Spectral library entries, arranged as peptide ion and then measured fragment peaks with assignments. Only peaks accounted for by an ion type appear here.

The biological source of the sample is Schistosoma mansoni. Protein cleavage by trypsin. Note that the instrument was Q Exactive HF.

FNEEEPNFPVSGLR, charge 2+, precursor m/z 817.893
```
picco 120.081: 15 F immonium
picco 175.119: 4 y1
picco 197.128: 3 internal PV
picco 212.103: 3 internal PN
picco 241.081: 3 internal EE-H2O
picco 245.091: 4 b2-NH3
picco 259.093: 3 internal EE
picco 262.118: 12 b2
picco 345.224: 2 y3
picco 359.170: 3 internal PNF
picco 391.161: 4 b3
picco 415.228: 1 y4-NH3
picco 432.256: 4 y4
picco 502.178: 2 internal NEEE
picco 611.352: 1 y6-NH3
picco 628.377: 21 y6
picco 775.446: 6 y7
picco 889.490: 3 y8
picco 969.521: 3 y9-NH3
picco 986.539: 100 y9
picco 1097.573: 3 y10-H2O
picco 1115.579: 12 y10
picco 1244.626: 10 y11
picco 1355.650: 1 y12-H2O
picco 1373.671: 8 y12
```
Match confidence: 0.99

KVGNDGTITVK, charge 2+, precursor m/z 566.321
```
picco 84.081: 96 K-NH3 immonium
picco 86.097: 17 L/I immonium
picco 101.108: 7 a1
picco 129.102: 100 y1-H2O
picco 130.086: 16 y1-NH3
picco 147.113: 29 y1
picco 197.128: 2 internal TI-H2O
picco 200.175: 2 a2
picco 210.160: 5 b2-H2O
picco 211.144: 2 b2-NH3
picco 215.138: 1 internal TI
picco 228.170: 8 b2
picco 246.180: 10 y2
picco 347.228: 15 y3
picco 386.166: 2 internal VGND
picco 399.232: 1 b4
picco 460.314: 5 y4
picco 497.235: 1 b5-NH3
picco 514.264: 6 b5
picco 618.382: 13 y6
picco 654.321: 4 b7-H2O
picco 655.309: 2 b7-NH3
picco 672.331: 21 b7
picco 733.407: 7 y7
picco 757.422: 2 a8
picco 785.415: 15 b8
picco 847.451: 4 y8
picco 868.453: 21 b9-H2O
picco 886.461: 16 b9
picco 887.453: 4 y9-NH3
picco 904.471: 74 y9
picco 957.531: 2 a10
picco 985.531: 8 b10
picco 1003.537: 35 y10
picco 1131.632: 10 precursor
```
Match confidence: 0.99

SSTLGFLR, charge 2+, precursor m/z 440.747
```
picco 74.060: 19 T immonium
picco 86.097: 91 L/I immonium
picco 120.081: 23 F immonium
picco 147.076: 11 a2
picco 157.060: 2 b2-H2O
picco 175.071: 2 b2
picco 175.119: 17 y1
picco 258.108: 12 b3-H2O
picco 271.176: 3 y2-NH3
picco 288.203: 4 y2
picco 435.271: 4 y3
picco 492.292: 100 y4
picco 605.375: 44 y5
picco 706.423: 14 y6
```
Match confidence: 0.99